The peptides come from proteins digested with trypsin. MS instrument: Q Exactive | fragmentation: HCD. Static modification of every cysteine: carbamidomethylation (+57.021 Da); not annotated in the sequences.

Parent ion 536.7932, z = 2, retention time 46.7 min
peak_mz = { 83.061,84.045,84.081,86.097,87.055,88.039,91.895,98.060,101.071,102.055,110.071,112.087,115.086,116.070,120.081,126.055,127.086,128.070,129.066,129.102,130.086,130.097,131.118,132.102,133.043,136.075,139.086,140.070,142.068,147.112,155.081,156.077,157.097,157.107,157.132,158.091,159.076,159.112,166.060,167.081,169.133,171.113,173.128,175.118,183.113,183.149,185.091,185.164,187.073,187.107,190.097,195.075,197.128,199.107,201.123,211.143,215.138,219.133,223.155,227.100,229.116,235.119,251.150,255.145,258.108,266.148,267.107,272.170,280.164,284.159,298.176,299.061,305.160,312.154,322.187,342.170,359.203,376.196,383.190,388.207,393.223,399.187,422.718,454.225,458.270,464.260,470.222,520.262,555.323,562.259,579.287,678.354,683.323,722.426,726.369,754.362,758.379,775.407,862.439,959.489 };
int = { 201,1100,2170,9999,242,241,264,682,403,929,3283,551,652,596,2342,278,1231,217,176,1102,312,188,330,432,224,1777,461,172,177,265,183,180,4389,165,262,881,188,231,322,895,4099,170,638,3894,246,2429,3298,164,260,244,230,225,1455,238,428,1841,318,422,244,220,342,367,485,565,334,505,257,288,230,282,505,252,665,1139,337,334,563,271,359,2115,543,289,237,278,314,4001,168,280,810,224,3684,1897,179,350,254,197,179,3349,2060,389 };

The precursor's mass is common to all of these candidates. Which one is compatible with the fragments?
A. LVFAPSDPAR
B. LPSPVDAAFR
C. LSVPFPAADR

B, that is, LPSPVDAAFR. Matched b and y ions by option: 2 for A, 12 for B and 3 for C.

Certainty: secure
Matched peaks: 86.097 L/I immonium; 88.039 D immonium; 112.087 R-NH3 immonium; 120.081 F immonium; 157.097 int. PS-CO; 157.107 y1-H2O; 158.091 y1-NH3; 159.076 int. DA-CO; 167.081 int. PS-H2O; 169.133 int. PV-CO; 175.118 y1; 183.149 a2; 185.091 int. PS; 187.073 int. DA; 197.128 int. PV; 211.143 b2; 258.108 int. DAA; 266.148 int. SPV-H2O; 280.164 b3-H2O; 284.159 int. SPV; 298.176 b3; 305.160 y2-NH3; 312.154 int. PVD; 322.187 y2; 376.196 y3-NH3; 383.190 int. PVDA; 388.207 y7 2+; 393.223 y3; 399.187 int. SPVD; 422.718 y8-H2O 2+; 454.225 int. PVDAA; 464.260 y4; 562.259 y5-NH3; 579.287 y5; 678.354 y6; 758.379 y7-NH3; 775.407 y7; 862.439 y8; 959.489 y9